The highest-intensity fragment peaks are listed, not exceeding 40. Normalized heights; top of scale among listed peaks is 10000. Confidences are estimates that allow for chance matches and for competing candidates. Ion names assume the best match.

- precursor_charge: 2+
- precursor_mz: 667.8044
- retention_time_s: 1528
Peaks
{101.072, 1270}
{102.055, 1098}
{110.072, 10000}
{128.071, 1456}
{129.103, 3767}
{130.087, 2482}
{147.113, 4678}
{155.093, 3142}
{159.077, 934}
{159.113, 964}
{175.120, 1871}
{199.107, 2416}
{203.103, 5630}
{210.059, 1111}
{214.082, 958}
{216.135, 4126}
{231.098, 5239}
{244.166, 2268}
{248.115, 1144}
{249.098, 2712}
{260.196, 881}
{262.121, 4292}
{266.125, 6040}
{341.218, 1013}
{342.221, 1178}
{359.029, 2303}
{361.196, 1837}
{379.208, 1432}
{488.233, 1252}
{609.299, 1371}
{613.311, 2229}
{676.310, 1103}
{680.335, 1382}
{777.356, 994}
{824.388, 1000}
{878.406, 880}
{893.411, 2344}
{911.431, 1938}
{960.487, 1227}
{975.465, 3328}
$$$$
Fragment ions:
147.11	y1 +K
244.17	y2 +P
488.23	y4 +DE
676.31	y6 +ST
777.36	y7 +T
878.41	y8 +T
975.47	y9 +P
231.10	b2 +TE
129.10	y1-18
130.09	y1-17
203.10	a2
102.06	imm(E)
Candidate peptides:
1) TEEPTTSTDEPK (near certain, 99%)
Modifications: none
Formula: C54H87N13O26
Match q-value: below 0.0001
Observed mass: 1333.594 Da
Order not shown by the fragments: T1-E2, S7-T8, D9-E10

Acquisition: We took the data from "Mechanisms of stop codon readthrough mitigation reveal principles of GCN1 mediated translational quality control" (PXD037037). The study covers Caenorhabditis elegans and Homo sapiens. Peptides were generated by digestion with trypsin. Tandem mass spectra were obtained on Q Exactive HF by means of HCD fragmentation.